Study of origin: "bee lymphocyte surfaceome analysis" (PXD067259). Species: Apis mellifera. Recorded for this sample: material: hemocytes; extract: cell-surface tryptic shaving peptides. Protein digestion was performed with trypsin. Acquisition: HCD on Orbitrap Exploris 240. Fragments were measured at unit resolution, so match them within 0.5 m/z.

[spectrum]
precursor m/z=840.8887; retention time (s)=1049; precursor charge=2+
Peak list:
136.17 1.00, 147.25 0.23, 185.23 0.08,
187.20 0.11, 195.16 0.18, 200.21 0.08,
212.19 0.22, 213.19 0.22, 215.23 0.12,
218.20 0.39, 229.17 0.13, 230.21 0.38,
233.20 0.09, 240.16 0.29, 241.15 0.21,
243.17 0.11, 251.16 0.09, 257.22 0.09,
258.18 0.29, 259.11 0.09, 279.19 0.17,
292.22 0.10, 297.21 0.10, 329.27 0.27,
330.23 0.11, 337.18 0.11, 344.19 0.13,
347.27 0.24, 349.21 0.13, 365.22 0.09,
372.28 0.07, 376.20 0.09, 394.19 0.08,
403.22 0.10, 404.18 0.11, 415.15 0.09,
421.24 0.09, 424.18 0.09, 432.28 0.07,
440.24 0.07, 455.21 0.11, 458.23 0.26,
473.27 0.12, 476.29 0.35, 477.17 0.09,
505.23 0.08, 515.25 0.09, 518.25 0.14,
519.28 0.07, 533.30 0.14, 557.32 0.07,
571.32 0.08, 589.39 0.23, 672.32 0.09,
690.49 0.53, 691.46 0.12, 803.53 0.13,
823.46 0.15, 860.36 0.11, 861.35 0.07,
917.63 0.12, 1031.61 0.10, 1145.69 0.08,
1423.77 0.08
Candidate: QEYDNNNITLEEAK
P(correct): 99%
Alternatives: nothing close
Mods: none | Formula: C70H109N19O29 | Matched intensity: 58% | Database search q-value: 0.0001
Interpreted peaks:
imm(Y): 136.17
y1: 147.25
y2-H2O: 200.21
y2: 218.20
a2: 230.21
b2-H2O: 240.16
b2: 258.18
y3-H2O: 329.27
y3: 347.27
b3-H2O: 403.22
b3-NH3: 404.18
b3: 421.24
y4-H2O: 458.23
y4: 476.29
y4 M+1: 477.17
b4-H2O: 518.25
y5-H2O: 571.32
y5: 589.39
y6: 690.49
y6 M+1: 691.46
y7: 803.53
b7-H2O: 860.36
y8: 917.63
y9: 1031.61
y10: 1145.69
y12: 1423.77